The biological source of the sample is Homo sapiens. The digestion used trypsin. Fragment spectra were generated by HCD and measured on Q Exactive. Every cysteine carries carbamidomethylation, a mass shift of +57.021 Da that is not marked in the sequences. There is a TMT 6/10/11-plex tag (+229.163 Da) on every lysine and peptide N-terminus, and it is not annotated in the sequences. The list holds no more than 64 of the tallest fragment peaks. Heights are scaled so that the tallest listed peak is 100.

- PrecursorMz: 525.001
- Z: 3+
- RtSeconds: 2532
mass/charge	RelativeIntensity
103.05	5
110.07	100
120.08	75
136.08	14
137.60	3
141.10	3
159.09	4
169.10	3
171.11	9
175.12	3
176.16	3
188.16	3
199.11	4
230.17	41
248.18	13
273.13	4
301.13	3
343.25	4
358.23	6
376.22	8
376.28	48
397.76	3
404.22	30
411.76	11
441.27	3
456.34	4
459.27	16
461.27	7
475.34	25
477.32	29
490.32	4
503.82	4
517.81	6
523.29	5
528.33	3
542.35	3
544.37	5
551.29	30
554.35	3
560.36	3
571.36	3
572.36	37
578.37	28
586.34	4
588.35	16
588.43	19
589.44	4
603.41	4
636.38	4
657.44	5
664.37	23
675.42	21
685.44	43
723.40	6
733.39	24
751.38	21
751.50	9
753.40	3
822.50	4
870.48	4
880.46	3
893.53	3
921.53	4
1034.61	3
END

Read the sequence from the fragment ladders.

The precursor is at m/z 525.001, its charge is 3+, and its neutral mass is 1571.981 Da.

In the y series, reading runs from the C-terminus and begins at water plus a proton (19.018):
y1 376.28: +357.26 = K(+229.16)
y2 475.34: +99.06 = V
y3 588.43: +113.09 = L/I
y4 751.50: +163.07 = Y
Subtract the last y ion from the whole peptide (MH+): 821.49 = a gap that this step does not resolve

b series, read from the N-terminus, beginning at a proton (1.007):
b1 358.23: +357.22 = Q with the terminal +229.16
b2 459.27: +101.04 = T
b3 572.36: +113.09 = L/I
b4 685.44: +113.08 = L/I
b5 822.50: +137.06 = H

The peptide comes out as QTLLHYLVK, calculated mass 1571.980 Da. The ladders do not distinguish L from I.

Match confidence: 99%
Matched peaks: imm(H) (110.07), y1 (376.28), b4 (685.44), tag ion (230.17), b3 (572.36), y2 (475.34), y3 (588.43), b2 (459.27), imm(Y) (136.08), b5^2+ (411.76), y4 (751.50), YLV internal (376.22), b1 (358.23), a3 (544.37), HY-28 internal (273.13), b5 (822.50), HY internal (301.13), b2-18 (441.27), b3-18 (554.35)